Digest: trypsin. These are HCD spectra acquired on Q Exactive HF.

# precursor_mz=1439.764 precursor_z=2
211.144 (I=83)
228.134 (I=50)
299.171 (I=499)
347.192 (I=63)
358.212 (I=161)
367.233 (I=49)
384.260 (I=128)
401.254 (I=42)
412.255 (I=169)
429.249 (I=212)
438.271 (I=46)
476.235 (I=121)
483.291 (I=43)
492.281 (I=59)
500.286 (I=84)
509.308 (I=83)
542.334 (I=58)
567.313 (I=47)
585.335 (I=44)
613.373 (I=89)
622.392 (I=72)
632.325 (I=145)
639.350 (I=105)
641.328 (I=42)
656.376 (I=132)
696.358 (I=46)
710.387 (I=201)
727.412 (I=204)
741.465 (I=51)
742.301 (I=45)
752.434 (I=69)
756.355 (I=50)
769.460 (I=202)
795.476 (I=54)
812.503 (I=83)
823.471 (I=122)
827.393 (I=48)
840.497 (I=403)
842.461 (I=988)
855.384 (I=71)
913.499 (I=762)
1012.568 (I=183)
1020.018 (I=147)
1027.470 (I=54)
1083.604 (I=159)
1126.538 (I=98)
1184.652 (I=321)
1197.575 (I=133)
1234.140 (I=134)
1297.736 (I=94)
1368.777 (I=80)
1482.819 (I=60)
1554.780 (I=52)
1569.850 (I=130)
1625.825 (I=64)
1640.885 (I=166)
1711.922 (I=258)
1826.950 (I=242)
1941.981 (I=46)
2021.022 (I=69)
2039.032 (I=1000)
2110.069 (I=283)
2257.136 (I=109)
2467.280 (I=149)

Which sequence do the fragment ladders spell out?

Since the precursor at m/z 1439.764 has charge 2+, its neutral mass is 2877.513 Da.

y series, C-terminal residue first, counted from water plus a proton (19.018):
y ion 347.192: +328.174 = unidentified residues
y ion 476.235: +129.043 = E
y ion 632.325: +156.090 = possibly R, or G + V
y ion 842.461: +210.136 = possibly L/I + P
y ion 913.499: +71.038 = A
y ion 1012.568: +99.069 = V
y ion 1083.604: +71.036 = A
y ion 1184.652: +101.048 = T
y ion 1297.736: +113.084 = L/I
y ion 1368.777: +71.041 = A
y ion 1482.819: +114.042 = N
y ion 1569.850: +87.031 = S
y ion 1640.885: +71.035 = A
y ion 1711.922: +71.037 = A
y ion 1826.950: +115.028 = possibly D
y ion 1941.981: +115.031 = D
y ion 2039.032: +97.051 = P
y ion 2110.069: +71.037 = A
y ion 2257.136: +147.067 = F
y ion 2467.280: +210.144 = possibly L/I + P
From: last y ion; to: whole peptide (MH+); difference: 411.24 = unidentified residues

b ladder (N-terminus first), start = proton (1.007):
b ion 299.171: +298.164 = unidentified residues
b ion 412.255: +113.084 = L/I
b ion 509.308: +97.053 = P
b ion 622.392: +113.084 = L/I
b ion 769.460: +147.068 = F
b ion 840.497: +71.037 = A

So far the sequence reads [298.164 Da]LPLFAPD[115.028 Da]AASNALTAVA[210.136 Da][156.090 Da]E[328.174 Da], with masses in place of the unread parts. I and L are not distinguished.

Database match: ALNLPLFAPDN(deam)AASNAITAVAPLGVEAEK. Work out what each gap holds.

298.164 Da is ALN, whose residues add up to 298.164.
115.028 Da is N(deam), whose residues add up to 115.027.
210.136 Da is PL, whose residues add up to 210.137.
156.090 Da is GV, whose residues add up to 156.090.
328.174 Da is AEK, whose residues add up to 328.175.
The peptide's calculated mass is 2877.512 Da.

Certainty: 0.99
Labelled peaks: y3 +AEK (347.192); y4 +E (476.235); y6 +GV (632.325); y8 +PL (842.461); y9 +A (913.499); y10 +V (1012.568); y11 +A (1083.604); y12 +T (1184.652); y13 +I (1297.736); y14 +A (1368.777); y15 +N (1482.819); y16 +S (1569.850); y17 +A (1640.885); y18 +A (1711.922); y19 +N(deam) (1826.950); y20 +D (1941.981); y21 +P (2039.032); y21++ (1020.018); y22 +A (2110.069); y23 +F (2257.136); y25 +PL (2467.280); y25++ (1234.140); b3 +ALN (299.171); b4 +L (412.255); b5 +P (509.308); b6 +L (622.392); b7 +F (769.460); b8 +A (840.497); y21-H2O (2021.022); b5-NH3 (492.281); b7-NH3 (752.434); b8-NH3 (823.471); a4 (384.260); a7 (741.465); a8 (812.503); int(LP) (211.144); int(LN) (228.134); int(PLF) (358.212); int(PLGV) (367.233); int(PLFA) (429.249); int(LNLP) (438.271); int(PLGVEA) (567.313); int(PLFAPD) (641.328)